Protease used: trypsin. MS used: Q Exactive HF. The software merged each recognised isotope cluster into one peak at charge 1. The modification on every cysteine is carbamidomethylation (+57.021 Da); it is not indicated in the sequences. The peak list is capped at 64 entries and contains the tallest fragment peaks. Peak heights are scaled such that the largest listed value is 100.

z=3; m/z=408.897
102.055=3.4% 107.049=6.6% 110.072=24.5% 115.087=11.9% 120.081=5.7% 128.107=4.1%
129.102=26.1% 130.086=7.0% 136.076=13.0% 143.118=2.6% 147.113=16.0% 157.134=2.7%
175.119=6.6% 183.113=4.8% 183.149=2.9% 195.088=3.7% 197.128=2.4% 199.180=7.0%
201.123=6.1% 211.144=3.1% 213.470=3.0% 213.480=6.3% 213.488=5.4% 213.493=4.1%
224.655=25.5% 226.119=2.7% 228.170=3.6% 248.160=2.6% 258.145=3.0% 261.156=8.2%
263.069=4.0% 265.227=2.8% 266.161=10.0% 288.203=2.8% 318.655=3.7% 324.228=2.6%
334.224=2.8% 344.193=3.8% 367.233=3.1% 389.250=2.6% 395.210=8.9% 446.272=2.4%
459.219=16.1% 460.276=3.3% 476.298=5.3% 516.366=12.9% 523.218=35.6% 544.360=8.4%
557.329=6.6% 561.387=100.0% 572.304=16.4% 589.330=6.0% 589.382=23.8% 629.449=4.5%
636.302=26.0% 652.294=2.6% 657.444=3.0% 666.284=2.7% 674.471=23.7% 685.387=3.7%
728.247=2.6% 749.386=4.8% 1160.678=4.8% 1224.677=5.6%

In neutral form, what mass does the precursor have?
1223.669 Da, which is the difference m/z − 1.00728 multiplied by 3.

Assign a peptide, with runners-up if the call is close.
HKPLLIDM[Oxidation]NK
Posterior probability: 99%
Other contenders: none

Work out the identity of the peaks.
561.387 a5, 523.218 y4, 129.102 y1-H2O, 636.302 y5, 110.072 H immonium, 589.382 b5, 572.304 y5-CH4SO, 459.219 y4-CH4SO, 147.113 y1, 266.161 b2, 261.156 y2, 130.086 y1-NH3, 1224.677 precursor, 476.298 b4, 749.386 y6, 344.193 y3-CH4SO, 318.655 y5^2+, 685.387 y6-CH4SO, 324.228 int(PLL)

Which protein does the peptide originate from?
Plectin (PLEC, Q15149), residues 337 to 346.

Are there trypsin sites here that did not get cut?
No missed cleavages.

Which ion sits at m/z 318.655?
m/z 318.655 corresponds to y5^2+, i.e. the last 5 residues (IDMNK), charge 2+.

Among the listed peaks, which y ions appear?
y1, y2, y4, y5 and y6.